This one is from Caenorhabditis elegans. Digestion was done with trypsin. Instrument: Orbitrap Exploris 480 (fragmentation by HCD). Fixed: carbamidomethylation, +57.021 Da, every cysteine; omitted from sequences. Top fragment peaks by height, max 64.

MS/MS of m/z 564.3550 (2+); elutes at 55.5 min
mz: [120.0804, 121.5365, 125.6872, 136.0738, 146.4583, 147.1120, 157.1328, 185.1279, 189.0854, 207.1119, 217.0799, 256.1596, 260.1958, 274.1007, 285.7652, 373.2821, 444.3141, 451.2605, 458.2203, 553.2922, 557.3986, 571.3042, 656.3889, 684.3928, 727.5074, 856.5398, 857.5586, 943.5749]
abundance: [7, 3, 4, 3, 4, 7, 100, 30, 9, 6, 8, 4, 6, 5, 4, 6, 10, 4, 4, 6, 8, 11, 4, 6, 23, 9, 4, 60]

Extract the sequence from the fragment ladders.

The precursor, m/z 564.3550 with charge state 2+, has neutral mass 1126.695 Da.

Take water plus a proton (19.018) as the start and read the y series from the C-terminus:
y1 147.1120: +128.0942 = K
y2 260.1958: +113.0838 = L/I
y3 373.2821: +113.0863 = L/I
y4 444.3141: +71.0320 = A
y5 557.3986: +113.0845 = L/I
y7 727.5074: +170.1088 = a gap that fits A + V, or G + L/I (order open)
y8 856.5398: +129.0324 = E
y9 943.5749: +87.0351 = S
Delta (MH+ - last y): 184.13 = a gap that fits A + L/I (order open)

b series from the N-terminal end, starting value H+ (1.007):
b2 185.1279: +184.1206 = a gap that fits A + L/I (order open)
b ion 458.2203: +273.0924 = a gap that fits S + W (order open)
b ion 571.3042: +113.0839 = L/I
b ion 684.3928: +113.0886 = L/I

The complement of y 727.5074 lies 57.02 from b 458.2203: G

Reading, N- to C-terminus: [184.1206 Da]SEGLLALLK (unresolved stretches are given as masses). Leu and Ile weigh the same, so both are written L.

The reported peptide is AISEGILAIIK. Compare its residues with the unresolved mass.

Gap 184.1206 -> AI (184.121)
Peptide mass: 1126.696 Da (calculated).

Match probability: 0.99
Interpreted peaks: y1+ (147.1120), a2+ (157.1328), b2+ (185.1279), internal SE-CO (189.0854), internal SE (217.0799), y2+ (260.1958), internal SEG (274.1007), y3+ (373.2821), y4+ (444.3141), b5+ (458.2203), b6-H2O+ (553.2922), y5+ (557.3986), b6+ (571.3042), a7+ (656.3889), b7+ (684.3928), y7+ (727.5074), y8+ (856.5398), y9+ (943.5749)